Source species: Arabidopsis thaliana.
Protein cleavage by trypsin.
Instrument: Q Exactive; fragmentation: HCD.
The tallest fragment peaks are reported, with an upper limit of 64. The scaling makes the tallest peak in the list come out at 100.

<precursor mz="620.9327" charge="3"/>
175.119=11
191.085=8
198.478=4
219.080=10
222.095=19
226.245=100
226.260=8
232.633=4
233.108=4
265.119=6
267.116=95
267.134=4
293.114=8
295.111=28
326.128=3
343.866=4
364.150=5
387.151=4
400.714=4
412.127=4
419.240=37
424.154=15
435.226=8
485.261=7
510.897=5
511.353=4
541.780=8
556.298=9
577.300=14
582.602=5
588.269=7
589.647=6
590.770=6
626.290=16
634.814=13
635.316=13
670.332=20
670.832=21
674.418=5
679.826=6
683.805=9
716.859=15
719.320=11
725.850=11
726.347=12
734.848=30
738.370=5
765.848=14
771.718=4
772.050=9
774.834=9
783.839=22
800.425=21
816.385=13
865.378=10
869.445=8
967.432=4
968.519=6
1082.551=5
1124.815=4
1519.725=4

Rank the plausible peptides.
MYEADANVS(+79.97)PFHPFR, very high

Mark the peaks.
y1	175.119
internal YE-CO	265.119
a2	267.116
internal YE	293.114
b2	295.111
internal YEA	364.150
internal EADA	387.151
y6^2	400.714
internal S(+79.97)PF	412.127
y3	419.240
b3	424.154
y7-H3PO4^2	435.226
y9-H3PO4^2	541.780
y4	556.298
y10-H3PO4^2	577.300
prec-H3PO4^3	588.269
y9^2	590.770
y10^2	626.290
y11-H3PO4^2	634.814
y11-H3PO4^2+i	635.316
y12-H3PO4^2	670.332
y12-H3PO4^2+i	670.832
y11^2	683.805
y12^2	719.320
y13-H3PO4^2	734.848
y13-H2O^2	774.834
y13^2	783.839
y6	800.425
y14-H3PO4^2	816.385
y14^2	865.378
y7-H3PO4	869.445
y7	967.432
y8-H3PO4	968.519
y9-H3PO4	1082.551